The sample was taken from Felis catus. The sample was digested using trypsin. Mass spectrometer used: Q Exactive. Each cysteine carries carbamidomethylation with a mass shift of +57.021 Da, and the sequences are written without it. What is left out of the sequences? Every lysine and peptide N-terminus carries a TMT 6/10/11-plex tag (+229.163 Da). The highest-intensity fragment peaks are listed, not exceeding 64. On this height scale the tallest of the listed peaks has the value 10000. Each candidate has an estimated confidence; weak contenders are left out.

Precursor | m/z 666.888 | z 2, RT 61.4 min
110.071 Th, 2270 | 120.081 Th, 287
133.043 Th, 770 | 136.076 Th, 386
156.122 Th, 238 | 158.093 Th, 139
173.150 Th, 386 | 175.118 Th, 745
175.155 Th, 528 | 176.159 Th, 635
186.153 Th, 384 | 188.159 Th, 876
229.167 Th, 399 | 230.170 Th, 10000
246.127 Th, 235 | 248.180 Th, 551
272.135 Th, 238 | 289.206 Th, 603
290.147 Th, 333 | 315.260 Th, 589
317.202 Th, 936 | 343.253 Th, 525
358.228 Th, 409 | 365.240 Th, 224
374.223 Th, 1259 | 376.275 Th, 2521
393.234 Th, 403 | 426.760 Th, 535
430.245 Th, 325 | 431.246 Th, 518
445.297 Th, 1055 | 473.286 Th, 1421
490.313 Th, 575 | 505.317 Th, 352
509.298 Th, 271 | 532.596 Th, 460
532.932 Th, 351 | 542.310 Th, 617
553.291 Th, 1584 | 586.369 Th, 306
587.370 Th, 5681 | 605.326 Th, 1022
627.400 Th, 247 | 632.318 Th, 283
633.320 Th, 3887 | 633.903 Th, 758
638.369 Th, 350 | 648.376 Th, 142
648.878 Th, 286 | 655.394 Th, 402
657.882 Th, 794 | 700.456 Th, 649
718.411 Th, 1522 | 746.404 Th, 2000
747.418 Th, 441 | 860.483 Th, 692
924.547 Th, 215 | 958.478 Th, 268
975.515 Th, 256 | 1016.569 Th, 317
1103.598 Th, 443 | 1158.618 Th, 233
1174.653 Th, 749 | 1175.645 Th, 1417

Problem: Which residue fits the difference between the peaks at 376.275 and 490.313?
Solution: For a gap of 114.038, the match is asparagine (N), with residue mass 114.043.

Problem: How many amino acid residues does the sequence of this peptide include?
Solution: It contains 8 residues.

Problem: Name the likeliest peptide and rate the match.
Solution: SGVCIPNK
Confidence in the match: almost certain, 99%

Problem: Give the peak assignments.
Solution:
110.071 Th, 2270 [unassigned] | 120.081 Th, 287 [unassigned]
133.043 Th, 770 [C(cam) immonium] | 136.076 Th, 386 [unassigned]
156.122 Th, 238 [unassigned] | 158.093 Th, 139 [unassigned]
173.150 Th, 386 [unassigned] | 175.118 Th, 745 [unassigned]
175.155 Th, 528 [unassigned] | 176.159 Th, 635 [unassigned]
186.153 Th, 384 [unassigned] | 188.159 Th, 876 [unassigned]
229.167 Th, 399 [unassigned] | 230.170 Th, 10000 [whole tag]
246.127 Th, 235 [unassigned] | 248.180 Th, 551 [unassigned]
272.135 Th, 238 [unassigned] | 289.206 Th, 603 [a1]
290.147 Th, 333 [unassigned] | 315.260 Th, 589 [unassigned]
317.202 Th, 936 [b1] | 343.253 Th, 525 [unassigned]
358.228 Th, 409 [unassigned] | 365.240 Th, 224 [unassigned]
374.223 Th, 1259 [b2] | 376.275 Th, 2521 [y1]
393.234 Th, 403 [unassigned] | 426.760 Th, 535 [unassigned]
430.245 Th, 325 [unassigned] | 431.246 Th, 518 [unassigned]
445.297 Th, 1055 [a3] | 473.286 Th, 1421 [b3]
490.313 Th, 575 [y2] | 505.317 Th, 352 [unassigned]
509.298 Th, 271 [unassigned] | 532.596 Th, 460 [unassigned]
532.932 Th, 351 [unassigned] | 542.310 Th, 617 [unassigned]
553.291 Th, 1584 [unassigned] | 586.369 Th, 306 [unassigned]
587.370 Th, 5681 [y3] | 605.326 Th, 1022 [a4]
627.400 Th, 247 [unassigned] | 632.318 Th, 283 [unassigned]
633.320 Th, 3887 [b4] | 633.903 Th, 758 [unassigned]
638.369 Th, 350 [unassigned] | 648.376 Th, 142 [unassigned]
648.878 Th, 286 [unassigned] | 655.394 Th, 402 [unassigned]
657.882 Th, 794 [p-H2O 2+] | 700.456 Th, 649 [y4]
718.411 Th, 1522 [a5] | 746.404 Th, 2000 [b5]
747.418 Th, 441 [unassigned] | 860.483 Th, 692 [y5]
924.547 Th, 215 [unassigned] | 958.478 Th, 268 [unassigned]
975.515 Th, 256 [unassigned] | 1016.569 Th, 317 [y7]
1103.598 Th, 443 [unassigned] | 1158.618 Th, 233 [unassigned]
1174.653 Th, 749 [unassigned] | 1175.645 Th, 1417 [unassigned]

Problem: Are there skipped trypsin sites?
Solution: The peptide contains none.

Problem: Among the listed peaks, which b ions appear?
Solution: b1, b2, b3, b4 and b5.

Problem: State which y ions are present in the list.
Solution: y1, y2, y3, y4, y5 and y7.